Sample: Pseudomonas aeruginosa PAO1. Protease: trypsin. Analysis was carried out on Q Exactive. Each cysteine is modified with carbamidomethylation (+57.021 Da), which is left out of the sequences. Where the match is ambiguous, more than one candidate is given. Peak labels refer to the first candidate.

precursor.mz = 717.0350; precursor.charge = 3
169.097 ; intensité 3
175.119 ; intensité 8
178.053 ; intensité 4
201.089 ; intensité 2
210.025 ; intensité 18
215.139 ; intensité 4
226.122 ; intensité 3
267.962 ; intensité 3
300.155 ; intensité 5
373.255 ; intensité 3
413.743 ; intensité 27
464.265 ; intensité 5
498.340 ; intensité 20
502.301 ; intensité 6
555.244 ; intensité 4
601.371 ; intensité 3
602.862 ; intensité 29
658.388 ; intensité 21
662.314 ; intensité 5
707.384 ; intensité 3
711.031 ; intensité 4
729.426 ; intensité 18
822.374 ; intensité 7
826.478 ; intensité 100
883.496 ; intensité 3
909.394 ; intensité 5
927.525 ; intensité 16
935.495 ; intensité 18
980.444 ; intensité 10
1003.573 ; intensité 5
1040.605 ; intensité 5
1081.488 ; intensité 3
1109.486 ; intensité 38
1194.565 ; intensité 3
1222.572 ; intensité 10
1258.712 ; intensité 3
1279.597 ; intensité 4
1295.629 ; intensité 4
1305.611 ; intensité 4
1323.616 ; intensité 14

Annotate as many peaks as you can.
175.119 [y(1)], 373.255 [y(3)], 502.301 [y(4)], 601.371 [y(5)], 658.388 [y(6)], 729.426 [y(7)], 826.478 [y(8)], 413.743 [y(8)++], 927.525 [y(9)], 464.265 [y(9)++], 1040.605 [y(10)], 822.374 [b(8)], 980.444 [b(10)], 1109.486 [b(11)], 555.244 [b(11)++], 1222.572 [b(12)], 1323.616 [b(13)], 662.314 [b(13)++], 1305.611 [b(13)-H2O], 1081.488 [a(11)], 1295.629 [a(13)], 711.031 [parent-H2O+++], 169.097 [int. PA], 215.139 [int. LT]

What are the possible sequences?
GSTADRYASAELTPAGVEVVR, probability 99%
Probably mixed in: LDALPGRPDLPLR, 2+, precursor 716.92. Ions: 300.155 [b(3)], 498.340 [y(4)], 935.495 [b(9)], 1258.712 [b(12)]